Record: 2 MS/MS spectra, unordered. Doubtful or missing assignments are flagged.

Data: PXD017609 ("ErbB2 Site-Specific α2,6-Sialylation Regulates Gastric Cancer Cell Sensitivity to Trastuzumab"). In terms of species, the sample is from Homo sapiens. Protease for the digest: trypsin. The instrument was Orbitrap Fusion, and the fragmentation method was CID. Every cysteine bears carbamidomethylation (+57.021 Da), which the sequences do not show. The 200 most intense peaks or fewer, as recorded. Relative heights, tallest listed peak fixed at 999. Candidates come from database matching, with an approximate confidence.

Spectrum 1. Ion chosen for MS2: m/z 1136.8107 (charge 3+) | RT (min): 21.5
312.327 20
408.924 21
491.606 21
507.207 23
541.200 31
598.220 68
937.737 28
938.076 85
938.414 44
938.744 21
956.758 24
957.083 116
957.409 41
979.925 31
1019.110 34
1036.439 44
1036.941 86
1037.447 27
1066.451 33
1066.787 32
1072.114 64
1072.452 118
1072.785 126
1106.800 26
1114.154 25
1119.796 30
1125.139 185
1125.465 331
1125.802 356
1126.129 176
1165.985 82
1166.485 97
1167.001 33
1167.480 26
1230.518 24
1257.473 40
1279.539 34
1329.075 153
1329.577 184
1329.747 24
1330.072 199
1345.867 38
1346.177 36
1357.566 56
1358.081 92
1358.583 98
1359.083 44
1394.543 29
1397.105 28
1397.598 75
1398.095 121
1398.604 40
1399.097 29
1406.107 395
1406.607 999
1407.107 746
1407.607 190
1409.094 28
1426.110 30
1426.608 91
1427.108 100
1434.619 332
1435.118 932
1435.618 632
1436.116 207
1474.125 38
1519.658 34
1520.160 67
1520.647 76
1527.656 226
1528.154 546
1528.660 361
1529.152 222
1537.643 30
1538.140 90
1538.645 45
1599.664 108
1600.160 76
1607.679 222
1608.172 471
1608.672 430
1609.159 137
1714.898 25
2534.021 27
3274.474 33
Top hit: GHCWGPGPTQCVNCSQFLRGQECVEECR
Chance of being right: 0.90
Cleavages seen: 9 of 27
Protein match: Receptor tyrosine-protein kinase erbB-2 (ERBB2, P04626)
Organism: Homo sapiens
Precursor neutral mass: 3407.410 Da
What each peak is: 1036.439 is y16++, 1165.985 is y18++, 1329.075 is y21++, 1357.566 is y22++, 1406.107 is y23++, 1434.619 is y24++, 1527.656 is y25++, 1607.679 is y26++, 1072.114 is y26+++, 541.200 is b4, 598.220 is b5, 1537.643 is b26++, 1397.105 is y23-H2O++, 1397.598 is y23-NH3++, 1426.110 is y24-NH3++, 1036.941 is y16++ M+1, 1037.447 is y16++ M+2, 1072.452 is y26+++ M+1, 1072.785 is y26+++ M+2, 1166.485 is y18++ M+1, 1329.577 is y21++ M+1, 1330.072 is y21++ M+2, 1398.095 is y23-NH3++ M+1, 1398.604 is y23-NH3++ M+2, 1399.097 is y23-NH3++ M+3, 1406.607 is y23++ M+1, 1407.107 is y23++ M+2, 1407.607 is y23++ M+3, 1426.608 is y24-NH3++ M+1, 1427.108 is y24-NH3++ M+2, 1435.118 is y24++ M+1, 1435.618 is y24++ M+2, 1436.116 is y24++ M+3, 1528.154 is y25++ M+1, 1528.660 is y25++ M+2, 1529.152 is y25++ M+3, 1538.140 is b26++ M+1, 1538.645 is b26++ M+2, 1608.172 is y26++ M+1, 1608.672 is y26++ M+2

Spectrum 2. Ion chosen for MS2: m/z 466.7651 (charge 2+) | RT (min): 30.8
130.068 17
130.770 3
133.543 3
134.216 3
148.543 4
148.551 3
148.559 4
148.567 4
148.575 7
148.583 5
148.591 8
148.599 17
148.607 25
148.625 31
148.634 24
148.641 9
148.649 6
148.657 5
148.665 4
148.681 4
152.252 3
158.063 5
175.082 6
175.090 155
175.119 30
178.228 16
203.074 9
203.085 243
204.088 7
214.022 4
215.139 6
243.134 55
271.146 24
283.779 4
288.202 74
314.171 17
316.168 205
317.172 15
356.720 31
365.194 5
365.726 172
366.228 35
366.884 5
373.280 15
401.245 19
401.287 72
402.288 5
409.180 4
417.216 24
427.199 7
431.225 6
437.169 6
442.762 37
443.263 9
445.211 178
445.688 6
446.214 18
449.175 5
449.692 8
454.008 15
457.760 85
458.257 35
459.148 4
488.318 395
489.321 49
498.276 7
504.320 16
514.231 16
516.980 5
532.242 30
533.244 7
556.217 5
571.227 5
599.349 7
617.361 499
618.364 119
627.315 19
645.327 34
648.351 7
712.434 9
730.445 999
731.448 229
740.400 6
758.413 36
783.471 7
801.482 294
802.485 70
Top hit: MAESIIIR
Chance of being right: 0.65
Could also be: MAEISIIR, probability 0.30
The order of two neighbouring residues is in doubt.
Precursor neutral mass: 931.516 Da
What each peak is (top candidate): 175.119 is y1, 288.202 is y2, 401.287 is y3, 730.445 is y6, 365.726 is y6++, 801.482 is y7, 401.245 is y7++, 203.085 is b2, 532.242 is b5, 645.327 is b6, 758.413 is b7, 712.434 is y6-H2O, 356.720 is y6-H2O++, 783.471 is y7-H2O, 514.231 is b5-H2O, 627.315 is b6-H2O, 740.400 is b7-H2O, 175.090 is a2, 457.760 is precursor-H2O++, 204.088 is b2 M+1, 366.228 is y6++ M+1, 402.288 is y3 M+1, 458.257 is precursor-H2O++ M+1, 533.244 is b5 M+1, 731.448 is y6 M+1, 802.485 is y7 M+1